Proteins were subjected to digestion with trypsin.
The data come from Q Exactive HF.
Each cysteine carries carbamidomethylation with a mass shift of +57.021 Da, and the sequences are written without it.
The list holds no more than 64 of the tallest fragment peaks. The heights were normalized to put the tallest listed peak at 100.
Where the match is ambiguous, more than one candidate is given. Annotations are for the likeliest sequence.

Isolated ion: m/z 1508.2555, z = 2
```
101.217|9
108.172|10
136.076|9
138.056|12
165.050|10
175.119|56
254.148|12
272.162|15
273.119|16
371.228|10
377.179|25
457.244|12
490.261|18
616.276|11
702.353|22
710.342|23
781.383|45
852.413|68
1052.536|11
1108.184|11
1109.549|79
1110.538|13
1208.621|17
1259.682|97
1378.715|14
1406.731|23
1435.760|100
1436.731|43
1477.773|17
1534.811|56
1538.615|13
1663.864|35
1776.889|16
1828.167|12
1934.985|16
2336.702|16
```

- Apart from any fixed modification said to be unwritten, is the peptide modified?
  No.

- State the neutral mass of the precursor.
  The neutral mass is 3014.496 Da, from (m/z − 1.00728) × 2.

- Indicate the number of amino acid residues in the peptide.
  31 residues.

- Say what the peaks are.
  175.119: y_1+, 377.179: y_3+, 490.261: y_4+, 710.342: y_6+, 781.383: y_7+, 852.413: y_8+, 1052.536: y_10+, 1109.549: y_11+, 1208.621: y_12+, 1378.715: y_14+, 1435.760: y_15+, 1534.811: y_16+, 1663.864: y_17+, 1934.985: y_20+, 273.119: b_3+, 457.244: b_5+, 1406.731: y_29-H2O++, 254.148: internal SAL-H2O, 272.162: internal SAL, 371.228: internal SALV, 136.076: immonium Y

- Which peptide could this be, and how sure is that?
  GQSALVGSSYMSALEVGGLVGSIAAGYLSDR
Certainty: 99%

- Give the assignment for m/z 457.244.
  Ion b_5+ is the peak at m/z 457.244: the first 5 residues (GQSAL), charge 1+.

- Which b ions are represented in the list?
  b3 and b5.

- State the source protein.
  Glucose-6-phosphate exchanger SLC37A4 (SLC37A4, O43826), residues 256 to 286.

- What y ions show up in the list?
  y1, y3, y4, y6, y7, y8, y10, y11, y12, y14, y15, y16, y17 and y20.